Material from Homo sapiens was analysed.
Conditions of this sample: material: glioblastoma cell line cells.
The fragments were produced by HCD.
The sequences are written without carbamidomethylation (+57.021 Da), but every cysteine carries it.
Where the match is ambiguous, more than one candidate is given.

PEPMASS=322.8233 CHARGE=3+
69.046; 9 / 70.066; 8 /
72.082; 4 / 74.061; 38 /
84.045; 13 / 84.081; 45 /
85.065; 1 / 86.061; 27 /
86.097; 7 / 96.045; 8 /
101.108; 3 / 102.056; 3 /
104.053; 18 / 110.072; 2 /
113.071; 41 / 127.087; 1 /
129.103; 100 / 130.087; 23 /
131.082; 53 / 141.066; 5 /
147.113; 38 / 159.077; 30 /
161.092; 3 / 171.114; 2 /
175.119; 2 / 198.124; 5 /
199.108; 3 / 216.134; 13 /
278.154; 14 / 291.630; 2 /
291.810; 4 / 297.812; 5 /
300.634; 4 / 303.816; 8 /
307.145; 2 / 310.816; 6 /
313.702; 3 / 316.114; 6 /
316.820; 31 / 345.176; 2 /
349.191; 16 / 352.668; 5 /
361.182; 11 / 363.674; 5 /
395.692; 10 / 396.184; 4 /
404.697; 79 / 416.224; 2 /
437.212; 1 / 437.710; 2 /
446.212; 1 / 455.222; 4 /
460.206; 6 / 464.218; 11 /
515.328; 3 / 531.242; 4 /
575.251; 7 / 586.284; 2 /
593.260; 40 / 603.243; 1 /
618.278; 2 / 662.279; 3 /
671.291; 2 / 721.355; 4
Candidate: GTSKEDAMK (prob. 0.99)
Formula: C38H67N11O16S
Precursor error: -0.7 ppm
Matched intensity: 80%
Backbone bonds with an ion: 8 of 8
From protein: Acyl-CoA-binding protein (DBI, P07108)
Species: Homo sapiens
Order not shown by the fragments: none
Peaks accounted for:
mz,ion
74.061,y1^2+
84.045,Imm-E-18
84.081,Imm-K-17
101.108,Imm-K
102.056,Imm-E
104.053,Imm-M
129.103,y1-18
130.087,y1-17
131.082,a2
141.066,b2-18
147.113,y1
159.077,b2
198.124,int(SK-18)
216.134,int(SK)
278.154,y2
300.634,b6-18^2+
303.816,y8^3+
316.114,int(EDA)
316.820,precursor-18^3+
345.176,int(SKE)
349.191,y3
352.668,y6-17^2+
361.182,y6^2+
395.692,y7-18^2+
396.184,y7-17^2+
404.697,y7^2+
446.212,y4-18
455.222,y8^2+
460.206,int(SKED)
464.218,y4
575.251,y5-18
593.260,y5
618.278,b6
721.355,y6